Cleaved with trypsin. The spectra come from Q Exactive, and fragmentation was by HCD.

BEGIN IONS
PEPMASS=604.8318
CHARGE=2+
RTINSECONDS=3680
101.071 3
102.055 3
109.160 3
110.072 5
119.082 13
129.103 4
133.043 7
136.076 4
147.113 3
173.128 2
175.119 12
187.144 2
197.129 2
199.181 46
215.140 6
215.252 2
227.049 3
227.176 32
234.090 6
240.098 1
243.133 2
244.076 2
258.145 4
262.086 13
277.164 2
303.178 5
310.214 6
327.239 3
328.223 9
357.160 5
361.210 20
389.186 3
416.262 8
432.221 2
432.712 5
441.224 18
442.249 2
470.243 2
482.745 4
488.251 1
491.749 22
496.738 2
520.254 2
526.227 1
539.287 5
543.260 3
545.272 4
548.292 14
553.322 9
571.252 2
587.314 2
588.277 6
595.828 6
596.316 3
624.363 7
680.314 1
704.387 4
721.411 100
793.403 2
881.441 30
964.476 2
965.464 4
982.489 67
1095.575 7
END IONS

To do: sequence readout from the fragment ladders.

Precursor m/z 604.8318 at 2+ works out to 1207.649 Da neutral mass.

y ions in order from the C-terminus, measured from water plus a proton (19.018):
y1 175.119: +156.101 = R
y2 303.178: +128.059 = Q
y3 416.262: +113.084 = L/I
y4 553.322: +137.060 = H
y5 624.363: +71.041 = A
y6 721.411: +97.048 = P
y7 881.441: +160.030 = C(+57.02)
y8 982.489: +101.048 = T
y9 1095.575: +113.086 = L/I
Gap from the last y ion to MH+: 113.08 = L/I

Series: b; read from: N-terminus; start: a proton (1.007):
b2 227.176: +226.169 = a gap consistent with L/I + L/I
b3 328.223: +101.047 = T
b4 488.251: +160.028 = C(+57.02)
b ion 793.403: +305.152 = a gap of unknown composition
Remainder from the last b ion to MH+ minus water: 397.24 = a gap of unknown composition

Answer: the peptide is ILTC[+57.0215]PAHLQR, with calculated mass 1207.650 Da. The ladders do not distinguish L from I.

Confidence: 0.99
Annotated peaks:
imm Q 101.07
imm H 110.07
imm C(cam) 133.04
y1 175.12
internal LT-CO 187.14
internal LT-H2O 197.13
a2 199.18
internal LT 215.14
b2 227.18
internal TC[+57.0215]-CO 234.09
internal TC[+57.0215]-H2O 244.08
internal TC[+57.0215] 262.09
y2 303.18
b3-H2O 310.21
b3 328.22
y6^2+ 361.21
y3 416.26
y7-NH3^2+ 432.71
y7^2+ 441.22
b4-H2O 470.24
y8-H2O^2+ 482.75
b4 488.25
y8^2+ 491.75
y9-H2O^2+ 539.29
y9^2+ 548.29
y4 553.32
precursor-H2O^2+ 595.83
precursor-NH3^2+ 596.32
y5 624.36
y6-NH3 704.39
y6 721.41
b7 793.40
y7 881.44
y8-H2O 964.48
y8-NH3 965.46
y8 982.49
y9 1095.58